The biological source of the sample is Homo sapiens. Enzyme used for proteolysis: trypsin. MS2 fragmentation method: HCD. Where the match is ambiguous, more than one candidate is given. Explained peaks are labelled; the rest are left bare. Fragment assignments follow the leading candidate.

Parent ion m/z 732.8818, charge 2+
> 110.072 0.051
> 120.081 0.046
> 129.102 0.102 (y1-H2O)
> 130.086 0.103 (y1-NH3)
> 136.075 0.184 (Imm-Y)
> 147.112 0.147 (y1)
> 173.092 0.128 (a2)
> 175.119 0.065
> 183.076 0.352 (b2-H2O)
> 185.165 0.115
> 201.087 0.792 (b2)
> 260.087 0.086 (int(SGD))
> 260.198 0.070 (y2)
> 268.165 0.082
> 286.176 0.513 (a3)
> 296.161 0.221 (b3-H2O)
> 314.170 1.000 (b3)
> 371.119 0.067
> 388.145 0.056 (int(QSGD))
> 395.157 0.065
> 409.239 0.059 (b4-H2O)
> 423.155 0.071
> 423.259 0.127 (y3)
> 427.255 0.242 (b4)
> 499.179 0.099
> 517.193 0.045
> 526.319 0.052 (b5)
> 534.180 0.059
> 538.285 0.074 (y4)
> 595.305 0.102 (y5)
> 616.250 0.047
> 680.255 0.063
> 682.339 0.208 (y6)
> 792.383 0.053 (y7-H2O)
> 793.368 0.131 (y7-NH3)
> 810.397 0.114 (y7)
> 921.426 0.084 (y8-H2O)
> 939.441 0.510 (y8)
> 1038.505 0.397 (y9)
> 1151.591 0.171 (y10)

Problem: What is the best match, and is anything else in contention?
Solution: (ac)-TGLLVEQSGDYIK 0.99

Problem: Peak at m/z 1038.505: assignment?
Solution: m/z 1038.505 is assigned as y9, that is, the last 9 residues (VEQSGDYIK), charge 1+.

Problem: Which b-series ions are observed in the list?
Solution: b2, b3, b4 and b5.

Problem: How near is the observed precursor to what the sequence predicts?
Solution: Compared with the calculated m/z (732.8827), the error amounts to -1.2 ppm.